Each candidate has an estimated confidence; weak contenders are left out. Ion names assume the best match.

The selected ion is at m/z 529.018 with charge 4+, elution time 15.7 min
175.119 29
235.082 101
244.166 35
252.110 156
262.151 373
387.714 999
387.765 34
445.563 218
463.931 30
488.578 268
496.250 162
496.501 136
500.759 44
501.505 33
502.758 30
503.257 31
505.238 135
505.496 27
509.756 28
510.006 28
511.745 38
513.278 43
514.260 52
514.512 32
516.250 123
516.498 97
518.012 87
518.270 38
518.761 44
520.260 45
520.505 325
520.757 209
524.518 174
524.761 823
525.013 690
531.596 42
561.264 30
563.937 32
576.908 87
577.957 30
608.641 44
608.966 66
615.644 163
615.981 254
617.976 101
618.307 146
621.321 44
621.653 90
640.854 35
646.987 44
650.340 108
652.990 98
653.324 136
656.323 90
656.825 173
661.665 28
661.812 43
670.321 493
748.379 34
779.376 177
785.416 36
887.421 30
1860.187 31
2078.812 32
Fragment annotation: 175.119 -> y1+, 235.082 -> b2-NH3+, 252.110 -> b2+, 262.151 -> y2+, 387.714 -> y6++, 445.563 -> y11+++, 488.578 -> y12+++, 502.758 -> y8++, 503.257 -> y8++ isotope, 505.238 -> y4+, 513.278 -> internal-EIRN, 524.518 -> parent-H2O++++, 524.761 -> parent-NH3++++, 525.013 -> parent-NH3++++ isotope, 531.596 -> y13+++, 617.976 -> b15+++, 618.307 -> b15+++ isotope, 621.321 -> y15+++, 621.653 -> y15+++ isotope, 646.987 -> b16+++, 650.340 -> b5+, 661.812 -> b11-NH3++, 670.321 -> b11++, 779.376 -> b6+
Proposed sequence: NHLREESSRTEIRNESR
Estimated probability: 0.99
Modified residues: none; Monoisotopic mass: 2112.0420 Da; Explained intensity: 64%; Organism: Homo sapiens; Observed mass: 2112.043 Da; Stretches of unproven order: N1-H2, L3-R4, S7-R9, T10-E11, I12-R13, N14-E15

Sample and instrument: Sample species: Homo sapiens. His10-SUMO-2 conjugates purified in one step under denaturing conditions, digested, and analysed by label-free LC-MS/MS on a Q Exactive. Cleavage enzyme: trypsin. Tandem mass spectra were obtained by HCD.